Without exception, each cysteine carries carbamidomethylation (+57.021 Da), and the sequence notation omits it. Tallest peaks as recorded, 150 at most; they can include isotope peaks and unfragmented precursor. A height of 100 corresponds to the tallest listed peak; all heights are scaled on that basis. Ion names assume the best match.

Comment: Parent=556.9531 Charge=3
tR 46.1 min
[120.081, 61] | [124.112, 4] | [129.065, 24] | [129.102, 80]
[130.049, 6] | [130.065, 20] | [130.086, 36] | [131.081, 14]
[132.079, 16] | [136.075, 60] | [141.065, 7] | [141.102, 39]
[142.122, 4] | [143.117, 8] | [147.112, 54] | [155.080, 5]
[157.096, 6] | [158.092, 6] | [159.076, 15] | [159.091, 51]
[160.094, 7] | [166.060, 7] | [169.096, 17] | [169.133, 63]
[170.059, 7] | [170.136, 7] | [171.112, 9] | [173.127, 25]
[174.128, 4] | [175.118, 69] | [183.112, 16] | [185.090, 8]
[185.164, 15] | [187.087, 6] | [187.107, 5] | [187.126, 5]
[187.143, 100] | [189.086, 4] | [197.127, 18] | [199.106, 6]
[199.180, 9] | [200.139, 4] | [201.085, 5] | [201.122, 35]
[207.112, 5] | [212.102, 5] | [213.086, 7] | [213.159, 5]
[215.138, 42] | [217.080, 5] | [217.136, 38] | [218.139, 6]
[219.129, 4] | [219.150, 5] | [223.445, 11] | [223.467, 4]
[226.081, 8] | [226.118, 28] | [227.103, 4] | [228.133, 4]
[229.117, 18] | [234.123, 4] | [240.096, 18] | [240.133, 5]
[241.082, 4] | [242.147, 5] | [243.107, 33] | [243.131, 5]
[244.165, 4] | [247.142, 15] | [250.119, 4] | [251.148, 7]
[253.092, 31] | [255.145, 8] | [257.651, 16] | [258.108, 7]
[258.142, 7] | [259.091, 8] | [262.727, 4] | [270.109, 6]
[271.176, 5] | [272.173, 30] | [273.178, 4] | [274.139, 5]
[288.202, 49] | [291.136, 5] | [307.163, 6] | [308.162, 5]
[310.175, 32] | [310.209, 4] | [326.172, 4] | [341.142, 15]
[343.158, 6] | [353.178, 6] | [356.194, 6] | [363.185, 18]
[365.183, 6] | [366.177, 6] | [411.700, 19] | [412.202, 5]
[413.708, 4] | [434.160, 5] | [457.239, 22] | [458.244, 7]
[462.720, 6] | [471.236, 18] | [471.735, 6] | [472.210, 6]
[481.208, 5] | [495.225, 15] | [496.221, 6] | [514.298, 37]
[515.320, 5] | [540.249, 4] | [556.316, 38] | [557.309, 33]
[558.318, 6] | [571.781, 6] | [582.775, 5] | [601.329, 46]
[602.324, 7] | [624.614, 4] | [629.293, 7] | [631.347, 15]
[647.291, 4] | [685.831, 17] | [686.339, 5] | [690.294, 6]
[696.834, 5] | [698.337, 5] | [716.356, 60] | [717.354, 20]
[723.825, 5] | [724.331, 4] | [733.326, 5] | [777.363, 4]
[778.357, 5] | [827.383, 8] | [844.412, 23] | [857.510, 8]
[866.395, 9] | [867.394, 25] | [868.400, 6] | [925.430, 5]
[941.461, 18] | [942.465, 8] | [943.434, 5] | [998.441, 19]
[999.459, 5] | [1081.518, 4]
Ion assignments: 187.14: a2; 175.12: y1; 716.36: y6; 288.20: y2; 601.33: y5; 215.14: b2; 514.30: y4; 844.41: y7; 457.24: b4; 717.35: y6+i; 941.46: y8; 471.24: y8^2; 197.13: b2-18; 257.65: y4^2; 341.14: int(PQD); 827.38: y7-17; 942.47: y8+i; 458.24: b4+i; 158.09: y1-17; 356.19: int(LNQ); 462.72: y8-17^2; 471.74: y8^2+i; 271.18: y2-17; 413.71: y7-18^2; 1081.52: y10-18
Hits:
1. TLNQLGTPQDSPELR, high, 99%
PTMs: none; Elemental formula: C70H117N21O26; Theoretical neutral mass: 1667.8479 Da; Error: -6.2 ppm; Matched intensity: 28%; Backbone bonds with an ion: 9 of 14; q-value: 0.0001; Source protein: Syntaxin-7 (Stx7, O70439); Position in protein: 35-49; Taxon: Mus musculus; Order not fixed by the main ion series: T1-L2, N3-Q4, L5-T7, P12-E13

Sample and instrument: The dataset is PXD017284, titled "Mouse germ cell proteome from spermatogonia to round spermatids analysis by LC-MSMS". Organism: Mus musculus. Sample details: material: male germ cells; fraction: fraction 1. enzyme=trypsin. The instrument was Q Exactive HF, and the fragmentation method was HCD.